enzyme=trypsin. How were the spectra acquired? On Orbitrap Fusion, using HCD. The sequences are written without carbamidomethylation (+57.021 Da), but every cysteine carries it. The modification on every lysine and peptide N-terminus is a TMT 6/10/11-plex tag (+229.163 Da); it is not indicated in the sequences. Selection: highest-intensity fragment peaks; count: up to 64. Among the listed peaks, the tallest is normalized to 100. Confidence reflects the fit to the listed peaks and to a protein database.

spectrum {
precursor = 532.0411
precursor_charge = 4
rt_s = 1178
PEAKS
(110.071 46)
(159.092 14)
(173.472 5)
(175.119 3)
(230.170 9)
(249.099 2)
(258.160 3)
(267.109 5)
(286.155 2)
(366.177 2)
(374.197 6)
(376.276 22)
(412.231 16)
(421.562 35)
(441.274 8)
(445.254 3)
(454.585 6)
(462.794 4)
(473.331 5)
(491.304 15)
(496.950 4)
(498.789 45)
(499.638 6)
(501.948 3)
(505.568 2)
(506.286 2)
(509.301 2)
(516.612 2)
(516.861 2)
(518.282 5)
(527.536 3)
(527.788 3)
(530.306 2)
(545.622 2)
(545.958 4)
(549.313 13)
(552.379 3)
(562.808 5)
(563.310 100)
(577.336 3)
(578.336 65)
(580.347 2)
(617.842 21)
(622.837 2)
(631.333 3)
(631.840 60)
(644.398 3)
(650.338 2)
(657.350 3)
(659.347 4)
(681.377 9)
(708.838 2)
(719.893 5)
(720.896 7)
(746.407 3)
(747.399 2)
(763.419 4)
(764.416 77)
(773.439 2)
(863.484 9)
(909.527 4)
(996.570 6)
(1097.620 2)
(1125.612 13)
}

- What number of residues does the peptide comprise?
  Number of residues: 14.

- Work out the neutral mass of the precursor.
  Mass (neutral) 2124.135 Da, computed as (m/z − 1.00728) × 4.

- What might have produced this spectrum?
  RPLIGDDEHVWSDK, 99%

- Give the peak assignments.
  110.071 → imm H
159.092 → imm W
230.170 → intact tag
249.099 → int. EH-H2O
258.160 → int. VW-CO
267.109 → int. EH
286.155 → int. VW
366.177 → int. EHV
374.197 → y4-NH3 2+
376.276 → y1
421.562 → b9 3+
441.274 → b6 2+
454.585 → b10 3+
491.304 → y2
498.789 → b7 2+
516.612 → b11 3+
527.536 → precursor-H2O 4+
527.788 → precursor-NH3 4+
545.622 → b12 3+
545.958 → b12 3+ M+1
563.310 → b8 2+
578.336 → y3
622.837 → b9-H2O 2+
631.840 → b9 2+
681.377 → b10 2+
708.838 → y10 2+
746.407 → y4-H2O
764.416 → y4
863.484 → y5
996.570 → b7
1097.620 → a8
1125.612 → b8

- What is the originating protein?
  phosphoenolpyruvate carboxykinase (ATP) (CHLRE_02g141400v5, A8J0N7), residues 306 to 319.

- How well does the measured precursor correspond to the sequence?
  Taking 532.0415 as the calculated m/z, the error equals -0.8 ppm.

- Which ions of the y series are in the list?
  y1, y2, y3, y4, y5 and y10.

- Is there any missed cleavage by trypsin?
  None present.